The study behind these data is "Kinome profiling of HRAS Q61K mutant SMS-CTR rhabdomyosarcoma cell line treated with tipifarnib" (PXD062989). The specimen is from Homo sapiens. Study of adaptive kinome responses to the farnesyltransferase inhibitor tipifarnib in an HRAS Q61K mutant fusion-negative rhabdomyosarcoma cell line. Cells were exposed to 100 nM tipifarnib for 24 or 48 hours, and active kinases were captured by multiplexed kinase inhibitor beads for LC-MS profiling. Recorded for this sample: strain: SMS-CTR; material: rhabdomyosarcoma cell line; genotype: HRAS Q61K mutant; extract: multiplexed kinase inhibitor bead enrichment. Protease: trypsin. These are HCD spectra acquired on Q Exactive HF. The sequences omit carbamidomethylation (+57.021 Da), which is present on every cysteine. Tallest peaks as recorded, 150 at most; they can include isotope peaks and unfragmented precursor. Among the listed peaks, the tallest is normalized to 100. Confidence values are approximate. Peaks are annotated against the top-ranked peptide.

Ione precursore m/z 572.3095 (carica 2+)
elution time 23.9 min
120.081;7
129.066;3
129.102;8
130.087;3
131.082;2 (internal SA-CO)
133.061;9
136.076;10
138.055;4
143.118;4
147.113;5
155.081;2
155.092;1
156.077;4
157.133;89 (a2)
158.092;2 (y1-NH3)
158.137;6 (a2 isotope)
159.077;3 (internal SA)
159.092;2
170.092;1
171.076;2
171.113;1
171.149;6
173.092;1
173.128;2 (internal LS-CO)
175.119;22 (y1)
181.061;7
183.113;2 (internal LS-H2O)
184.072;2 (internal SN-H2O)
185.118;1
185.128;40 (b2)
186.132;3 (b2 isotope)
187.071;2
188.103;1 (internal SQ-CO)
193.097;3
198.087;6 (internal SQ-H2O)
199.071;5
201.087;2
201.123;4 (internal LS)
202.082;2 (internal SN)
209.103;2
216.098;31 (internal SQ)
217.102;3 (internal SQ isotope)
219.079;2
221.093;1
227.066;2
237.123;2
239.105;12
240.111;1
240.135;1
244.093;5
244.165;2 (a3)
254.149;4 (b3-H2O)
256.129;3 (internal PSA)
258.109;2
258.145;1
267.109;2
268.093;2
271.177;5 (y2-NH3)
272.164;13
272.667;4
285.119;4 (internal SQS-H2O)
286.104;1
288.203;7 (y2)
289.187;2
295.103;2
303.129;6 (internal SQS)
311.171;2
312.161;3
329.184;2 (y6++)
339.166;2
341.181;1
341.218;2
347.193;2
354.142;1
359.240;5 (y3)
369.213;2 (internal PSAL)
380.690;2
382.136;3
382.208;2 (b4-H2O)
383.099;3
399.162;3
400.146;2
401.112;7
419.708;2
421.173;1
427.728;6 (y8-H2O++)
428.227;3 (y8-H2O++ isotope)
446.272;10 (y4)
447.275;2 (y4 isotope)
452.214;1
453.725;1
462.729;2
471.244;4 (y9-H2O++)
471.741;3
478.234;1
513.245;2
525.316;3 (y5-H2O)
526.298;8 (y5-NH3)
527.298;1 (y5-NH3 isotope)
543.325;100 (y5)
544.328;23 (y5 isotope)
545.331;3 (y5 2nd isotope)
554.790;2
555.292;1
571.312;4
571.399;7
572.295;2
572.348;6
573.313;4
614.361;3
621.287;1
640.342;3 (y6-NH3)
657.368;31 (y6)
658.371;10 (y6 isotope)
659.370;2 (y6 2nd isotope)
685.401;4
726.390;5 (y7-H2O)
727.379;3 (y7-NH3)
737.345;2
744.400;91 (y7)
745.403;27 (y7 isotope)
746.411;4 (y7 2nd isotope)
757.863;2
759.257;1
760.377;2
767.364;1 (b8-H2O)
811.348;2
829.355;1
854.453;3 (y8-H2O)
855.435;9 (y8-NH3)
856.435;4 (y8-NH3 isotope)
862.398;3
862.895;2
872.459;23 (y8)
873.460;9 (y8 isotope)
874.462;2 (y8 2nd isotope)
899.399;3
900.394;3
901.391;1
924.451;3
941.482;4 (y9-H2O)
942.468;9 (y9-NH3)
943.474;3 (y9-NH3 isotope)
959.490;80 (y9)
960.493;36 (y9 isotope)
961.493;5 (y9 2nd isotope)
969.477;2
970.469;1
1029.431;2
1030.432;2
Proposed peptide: ALSQSNPSALR, probability 0.99
Modifications: none
Chemical formula: C47H82N16O17
Theoretical neutral mass: 1142.6044 Da
Share of listed intensity explained: 75%
Order taken from the database: A1-L2